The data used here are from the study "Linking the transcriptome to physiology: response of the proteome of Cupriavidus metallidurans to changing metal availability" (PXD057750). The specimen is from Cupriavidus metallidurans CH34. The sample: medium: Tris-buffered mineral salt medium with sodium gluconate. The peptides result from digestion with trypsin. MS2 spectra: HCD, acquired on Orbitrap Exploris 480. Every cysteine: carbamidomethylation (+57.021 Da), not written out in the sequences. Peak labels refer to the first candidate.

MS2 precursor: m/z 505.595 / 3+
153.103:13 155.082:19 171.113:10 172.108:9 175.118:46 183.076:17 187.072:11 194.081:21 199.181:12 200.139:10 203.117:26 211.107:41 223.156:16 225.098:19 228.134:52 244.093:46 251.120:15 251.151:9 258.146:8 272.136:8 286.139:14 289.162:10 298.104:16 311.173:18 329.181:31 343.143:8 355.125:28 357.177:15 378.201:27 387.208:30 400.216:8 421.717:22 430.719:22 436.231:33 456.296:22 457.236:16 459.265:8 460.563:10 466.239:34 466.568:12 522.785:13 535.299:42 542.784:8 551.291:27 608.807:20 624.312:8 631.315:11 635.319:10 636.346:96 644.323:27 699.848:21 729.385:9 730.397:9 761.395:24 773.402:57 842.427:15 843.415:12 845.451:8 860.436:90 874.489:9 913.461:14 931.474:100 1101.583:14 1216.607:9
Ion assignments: 175.118 = y1, 289.162 = y2, 436.231 = y3, 535.299 = y4, 636.346 = y5, 773.402 = y6, 387.208 = y6²⁺, 860.436 = y7, 430.719 = y7²⁺, 931.474 = y8, 466.239 = y8²⁺, 522.785 = y9²⁺, 1101.583 = y10, 551.291 = y10²⁺, 1216.607 = y11, 608.807 = y11²⁺, 644.323 = y12²⁺, 228.134 = b2, 272.136 = y2-NH3, 378.201 = y6-H2O²⁺, 842.427 = y7-H2O, 843.415 = y7-NH3, 421.717 = y7-H2O²⁺, 913.461 = y8-H2O, 457.236 = y8-H2O²⁺, 542.784 = y10-NH3²⁺, 635.319 = y12-H2O²⁺, 699.848 = y13-NH3²⁺, 211.107 = b2-NH3, 200.139 = a2, 171.113 = int GL, 187.072 = int AD, 225.098 = int SH, 244.093 = int ADG, 286.139 = int DGL, 329.181 = int GLAS, 357.177 = int ADGL
Best hit: VQADGLASHTVFNR, high
Molecular formula: C65H103N21O21
Backbone bonds with an ion: 12 of 13
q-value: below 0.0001
Protein's organism: Cupriavidus metallidurans
Observed mass: 1513.763 Da